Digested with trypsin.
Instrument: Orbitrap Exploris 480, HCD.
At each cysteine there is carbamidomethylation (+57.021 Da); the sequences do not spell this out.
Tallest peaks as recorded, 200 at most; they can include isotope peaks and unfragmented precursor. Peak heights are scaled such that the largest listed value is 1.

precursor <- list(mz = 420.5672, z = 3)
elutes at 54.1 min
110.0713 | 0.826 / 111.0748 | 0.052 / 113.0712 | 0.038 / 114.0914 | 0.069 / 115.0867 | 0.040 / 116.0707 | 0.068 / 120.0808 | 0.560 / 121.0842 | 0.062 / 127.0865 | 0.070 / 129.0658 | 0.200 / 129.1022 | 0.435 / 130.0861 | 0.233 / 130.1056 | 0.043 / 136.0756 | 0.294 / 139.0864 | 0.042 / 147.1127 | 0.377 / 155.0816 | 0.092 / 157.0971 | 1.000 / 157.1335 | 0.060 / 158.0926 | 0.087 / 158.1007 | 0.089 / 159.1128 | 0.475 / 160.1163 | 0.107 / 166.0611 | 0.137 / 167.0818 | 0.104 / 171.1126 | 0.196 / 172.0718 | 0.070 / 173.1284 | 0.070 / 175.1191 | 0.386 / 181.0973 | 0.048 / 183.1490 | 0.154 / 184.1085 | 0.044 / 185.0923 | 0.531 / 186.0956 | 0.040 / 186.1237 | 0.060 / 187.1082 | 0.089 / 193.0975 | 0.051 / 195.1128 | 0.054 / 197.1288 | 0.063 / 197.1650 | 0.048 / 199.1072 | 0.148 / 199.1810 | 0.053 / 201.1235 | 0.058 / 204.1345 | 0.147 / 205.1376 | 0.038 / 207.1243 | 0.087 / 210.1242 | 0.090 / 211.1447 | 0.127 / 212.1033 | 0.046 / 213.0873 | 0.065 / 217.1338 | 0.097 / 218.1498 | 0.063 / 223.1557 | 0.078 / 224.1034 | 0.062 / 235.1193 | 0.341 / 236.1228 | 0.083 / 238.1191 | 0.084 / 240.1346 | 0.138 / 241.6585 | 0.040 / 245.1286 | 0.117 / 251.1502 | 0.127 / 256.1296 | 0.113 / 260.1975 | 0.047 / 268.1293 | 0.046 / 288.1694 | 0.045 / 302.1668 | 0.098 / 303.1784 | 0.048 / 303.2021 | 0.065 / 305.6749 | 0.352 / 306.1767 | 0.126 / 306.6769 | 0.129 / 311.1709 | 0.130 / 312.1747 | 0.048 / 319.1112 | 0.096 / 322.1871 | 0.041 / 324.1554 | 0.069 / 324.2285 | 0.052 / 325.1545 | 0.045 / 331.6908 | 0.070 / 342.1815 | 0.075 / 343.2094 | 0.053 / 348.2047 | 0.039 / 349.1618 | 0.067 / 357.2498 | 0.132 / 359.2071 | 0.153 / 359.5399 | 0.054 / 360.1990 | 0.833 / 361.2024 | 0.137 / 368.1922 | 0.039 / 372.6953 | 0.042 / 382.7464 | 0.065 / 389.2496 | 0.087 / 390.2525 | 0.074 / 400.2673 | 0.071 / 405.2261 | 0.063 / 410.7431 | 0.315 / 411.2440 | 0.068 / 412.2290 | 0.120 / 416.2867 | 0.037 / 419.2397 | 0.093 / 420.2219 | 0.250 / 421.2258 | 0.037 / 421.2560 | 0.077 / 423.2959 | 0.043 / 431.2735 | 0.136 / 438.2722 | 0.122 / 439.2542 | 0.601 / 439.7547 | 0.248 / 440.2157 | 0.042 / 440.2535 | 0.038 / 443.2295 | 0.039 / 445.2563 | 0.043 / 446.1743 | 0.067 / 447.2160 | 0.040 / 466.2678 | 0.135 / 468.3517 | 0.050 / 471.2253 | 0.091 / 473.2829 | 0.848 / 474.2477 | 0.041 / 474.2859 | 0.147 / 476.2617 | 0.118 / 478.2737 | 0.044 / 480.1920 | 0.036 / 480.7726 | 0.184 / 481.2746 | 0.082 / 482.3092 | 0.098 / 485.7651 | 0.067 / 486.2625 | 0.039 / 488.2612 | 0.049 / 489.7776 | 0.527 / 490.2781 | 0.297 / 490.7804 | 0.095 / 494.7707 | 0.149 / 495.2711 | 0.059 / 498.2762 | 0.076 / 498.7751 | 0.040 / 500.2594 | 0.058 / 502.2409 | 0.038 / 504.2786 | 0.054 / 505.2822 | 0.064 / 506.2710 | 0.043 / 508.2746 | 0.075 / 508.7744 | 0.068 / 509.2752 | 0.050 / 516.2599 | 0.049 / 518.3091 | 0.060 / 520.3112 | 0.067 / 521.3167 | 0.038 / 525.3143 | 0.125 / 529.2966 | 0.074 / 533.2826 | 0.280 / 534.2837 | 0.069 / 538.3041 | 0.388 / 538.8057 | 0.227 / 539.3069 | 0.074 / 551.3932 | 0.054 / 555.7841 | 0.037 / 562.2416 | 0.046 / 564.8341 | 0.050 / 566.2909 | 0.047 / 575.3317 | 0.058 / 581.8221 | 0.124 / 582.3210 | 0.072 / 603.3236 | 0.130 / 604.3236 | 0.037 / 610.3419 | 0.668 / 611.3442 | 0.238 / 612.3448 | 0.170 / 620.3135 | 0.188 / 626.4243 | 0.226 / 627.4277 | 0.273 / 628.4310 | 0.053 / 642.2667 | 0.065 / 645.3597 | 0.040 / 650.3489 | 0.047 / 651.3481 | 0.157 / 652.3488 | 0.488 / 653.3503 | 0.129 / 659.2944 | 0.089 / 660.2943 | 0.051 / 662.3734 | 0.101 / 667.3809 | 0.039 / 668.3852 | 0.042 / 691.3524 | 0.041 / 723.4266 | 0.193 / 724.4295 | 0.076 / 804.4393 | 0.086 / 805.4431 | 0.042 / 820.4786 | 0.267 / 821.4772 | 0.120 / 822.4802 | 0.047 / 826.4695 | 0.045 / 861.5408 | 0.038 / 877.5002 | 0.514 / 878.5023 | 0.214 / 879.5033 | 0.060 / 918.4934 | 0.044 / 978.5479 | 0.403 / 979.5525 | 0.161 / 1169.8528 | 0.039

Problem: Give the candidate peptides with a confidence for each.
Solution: {"PSPTGPLHIGGAR": "near certain"}

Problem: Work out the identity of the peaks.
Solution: 110.0713 is Imm-H, 111.0748 is Imm-H isotope, 127.0865 is int. GP-CO, 129.0658 is int. GA, 155.0816 is int. GP, 157.0971 is a2, 158.0926 is y1-NH3, 158.1007 is a2 isotope, 167.0818 is b2-H2O, 171.1126 is int. IG, 175.1191 is y1, 181.0973 is int. PT-H2O, 183.1490 is int. PL-CO, 185.0923 is b2, 186.0956 is b2 isotope, 199.1072 is int. PT, 211.1447 is int. PL, 223.1557 is int. LH-CO, 238.1191 is int. PTG-H2O, 251.1502 is int. LH, 256.1296 is int. PTG, 303.1784 is y3, 305.6749 is y6 2+, 306.1767 is y6 2+ isotope, 348.2047 is int. PLH, 359.2071 is y11 3+, 359.5399 is y11 3+ isotope, 360.1990 is y4, 361.2024 is y4 isotope, 405.2261 is int. GPLH, 410.7431 is y8 2+, 411.2440 is y8 2+ isotope, 421.2560 is int. LHIG, 439.2542 is y9 2+, 439.7547 is y9 2+ isotope, 440.2157 is b5, 440.2535 is y9 2+ 2nd isotope, 466.2678 is int. PTGPL, 473.2829 is y5, 474.2859 is y5 isotope, 480.7726 is y10-H2O 2+, 481.2746 is y10-H2O 2+ isotope, 489.7776 is y10 2+, 490.2781 is y10 2+ isotope, 490.7804 is y10 2+ 2nd isotope, 518.3091 is int. PLHIG, 529.2966 is y11-H2O 2+, 538.3041 is y11 2+, 538.8057 is y11 2+ isotope, 539.3069 is y11 2+ 2nd isotope, 575.3317 is int. PLHIGG, 581.8221 is y12 2+, 582.3210 is y12 2+ isotope, 603.3236 is int. PTGPLH, 604.3236 is int. PTGPLH isotope, 610.3419 is y6, 611.3442 is y6 isotope, 612.3448 is y6 2nd isotope, 650.3489 is b7, 723.4266 is y7, 724.4295 is y7 isotope, 820.4786 is y8, 821.4772 is y8 isotope, 822.4802 is y8 2nd isotope, 877.5002 is y9, 878.5023 is y9 isotope, 879.5033 is y9 2nd isotope, 978.5479 is y10, 979.5525 is y10 isotope